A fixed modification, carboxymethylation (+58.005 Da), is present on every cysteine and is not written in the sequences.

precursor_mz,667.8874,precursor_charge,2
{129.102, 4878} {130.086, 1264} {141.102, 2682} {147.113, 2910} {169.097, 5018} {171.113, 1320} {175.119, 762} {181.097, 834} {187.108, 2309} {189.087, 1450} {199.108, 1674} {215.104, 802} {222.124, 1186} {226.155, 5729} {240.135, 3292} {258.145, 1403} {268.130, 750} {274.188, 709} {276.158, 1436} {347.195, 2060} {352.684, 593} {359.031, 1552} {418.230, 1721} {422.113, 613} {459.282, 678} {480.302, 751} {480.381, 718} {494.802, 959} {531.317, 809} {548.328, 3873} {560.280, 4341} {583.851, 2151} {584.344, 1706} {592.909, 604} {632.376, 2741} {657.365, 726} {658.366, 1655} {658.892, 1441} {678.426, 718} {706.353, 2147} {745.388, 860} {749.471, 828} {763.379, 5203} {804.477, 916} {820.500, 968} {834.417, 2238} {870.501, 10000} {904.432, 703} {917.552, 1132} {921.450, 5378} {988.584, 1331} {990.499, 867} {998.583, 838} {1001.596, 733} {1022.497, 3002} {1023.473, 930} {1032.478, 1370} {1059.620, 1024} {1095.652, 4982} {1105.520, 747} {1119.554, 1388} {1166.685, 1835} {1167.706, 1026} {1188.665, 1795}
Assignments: 147.113: y1 +K, 276.158: y2 +E, 347.195: y3 +A, 418.230: y4 +A, 531.317: y5 +I, 870.501: y8 +PEL, 998.583: y9 +K, 1095.652: y10 +P, 548.328: y10(2+), 1166.685: y11 +A, 583.851: y11(2+), 632.376: y12(2+) +P, 169.097: b2 +AP, 240.135: b3 +A, 804.477: b8, 917.552: b9 +I, 459.282: b9(2+), 988.584: b10 +A, 494.802: b10(2+), 1059.620: b11 +A, 1188.665: b12 +E, 129.102: y1-18, 130.086: y1-17, 258.145: y2-18, 222.124: b3-18, 141.102: a2, 658.892: precursor-18(2+), 226.155: int. PK, 678.426: int. PKPELI
Candidates, best first:
1) APAPKPELIAAEK	0.99
Mods: none
Formula: C61H103N15O18
Calculated monoisotopic mass: 1333.7606 Da
Precursor mass error: -0.2 ppm
Intensity explained: 58%
Measured neutral mass: 1333.760 Da

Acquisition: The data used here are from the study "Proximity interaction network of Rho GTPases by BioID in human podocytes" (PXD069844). The sample derives from Homo sapiens. Conditions of this sample: material: immortalized podocytes, streptavidin pulldown; treatment: BioID bait Cdc42; genotype: wild type. Protease: trypsin. The data come from Orbitrap Fusion.